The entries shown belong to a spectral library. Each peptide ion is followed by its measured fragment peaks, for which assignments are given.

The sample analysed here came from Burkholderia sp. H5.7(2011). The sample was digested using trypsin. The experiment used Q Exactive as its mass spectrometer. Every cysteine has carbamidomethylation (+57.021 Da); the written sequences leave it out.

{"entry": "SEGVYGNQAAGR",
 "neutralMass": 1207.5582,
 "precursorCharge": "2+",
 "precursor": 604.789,
 "mz_array": [126.055, 129.103, 136.076, 154.051, 157.098, 171.077, 175.120, 189.087, 209.208, 217.082, 232.141, 256.093, 274.104, 303.178, 327.167, 345.177, 355.163, 373.172, 374.216, 410.192, 418.705, 485.246, 491.218, 502.274, 508.243, 518.228, 616.317, 656.310, 673.339, 819.379, 836.402, 935.474, 992.493],
 "intensity_array": [3, 17, 13, 3, 2, 4, 3, 20, 2, 31, 6, 3, 52, 6, 4, 26, 3, 9, 9, 2, 8, 1, 2, 5, 2, 1, 7, 4, 55, 4, 100, 5, 27],
 "label": ["", "internal-GV-CO", "imm Y", "", "internal-GV", "", "y1", "a2", "", "b2", "y2", "b3-H2O", "b3", "y3", "", "a4", "b4-H2O", "b4", "y4", "y8-NH3++", "y8++", "y5-NH3", "", "y5", "", "b5-H2O", "y6", "y7-NH3", "y7", "y8-NH3", "y8", "y9", "y10"]}
Confidence in the match: high

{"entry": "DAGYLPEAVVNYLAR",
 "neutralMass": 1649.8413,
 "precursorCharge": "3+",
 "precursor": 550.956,
 "mz_array": [120.081, 129.103, 136.076, 141.067, 155.082, 159.077, 171.150, 175.120, 187.071, 193.098, 199.108, 221.092, 227.103, 244.094, 246.157, 298.141, 359.242, 379.161, 397.208, 407.157, 413.168, 492.244, 520.240, 522.305, 557.309, 566.312, 587.354, 619.319, 636.347, 718.385, 735.417, 789.375, 799.369, 817.367, 834.484, 905.520, 1034.562, 1131.619],
 "intensity_array": [8, 5, 41, 4, 14, 61, 6, 21, 30, 15, 16, 8, 24, 20, 15, 37, 16, 7, 20, 19, 5, 4, 17, 31, 4, 17, 4, 8, 100, 6, 88, 5, 5, 16, 24, 39, 12, 22],
 "label": ["", "", "imm Y", "", "", "a2", "", "y1", "b2", "internal-GY-CO", "internal-PE-CO", "internal-GY", "internal-PE", "b3", "y2", "internal-PEA", "y3", "a4", "internal-PEAV", "b4", "", "a5", "b5", "y4", "y10-H2O++", "y10++", "", "y5-NH3", "y5", "y6-NH3", "y6", "a8", "b8-H2O", "b8", "y7", "y8", "y9", "y10"]}
Confidence in the match: high